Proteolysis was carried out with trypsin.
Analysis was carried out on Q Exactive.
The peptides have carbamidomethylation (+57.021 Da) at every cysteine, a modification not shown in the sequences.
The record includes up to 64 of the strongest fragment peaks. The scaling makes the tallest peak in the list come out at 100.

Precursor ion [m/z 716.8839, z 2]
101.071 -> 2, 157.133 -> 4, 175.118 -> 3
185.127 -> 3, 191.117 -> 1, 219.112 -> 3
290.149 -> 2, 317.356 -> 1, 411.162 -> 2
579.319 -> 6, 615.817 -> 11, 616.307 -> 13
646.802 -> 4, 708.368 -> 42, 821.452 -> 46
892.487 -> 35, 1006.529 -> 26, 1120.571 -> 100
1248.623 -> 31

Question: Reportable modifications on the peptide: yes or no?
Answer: Negative.

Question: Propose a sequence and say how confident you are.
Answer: ALQNNAIEEFKR - firm

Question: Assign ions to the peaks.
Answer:
175.118  y1 +R
579.319  y4 +EFK
708.368  y5 +E
821.452  y6 +I
892.487  y7 +A
1006.529  y8 +N
1120.571  y9 +N
1248.623  y10 +Q
185.127  b2 +AL
615.817  y10-H2O^2
616.307  y10-NH3^2
157.133  a2
101.071  Q immonium

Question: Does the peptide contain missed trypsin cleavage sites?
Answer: It contains 1, located after K11.

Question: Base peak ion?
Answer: The ion y9 gives the peak at m/z 1120.571; it corresponds to the last 9 residues (NNAIEEFKR), charge 1+.

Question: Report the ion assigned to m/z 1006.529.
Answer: What appears at m/z 1006.529 is y8, namely the last 8 residues (NAIEEFKR), charge 1+.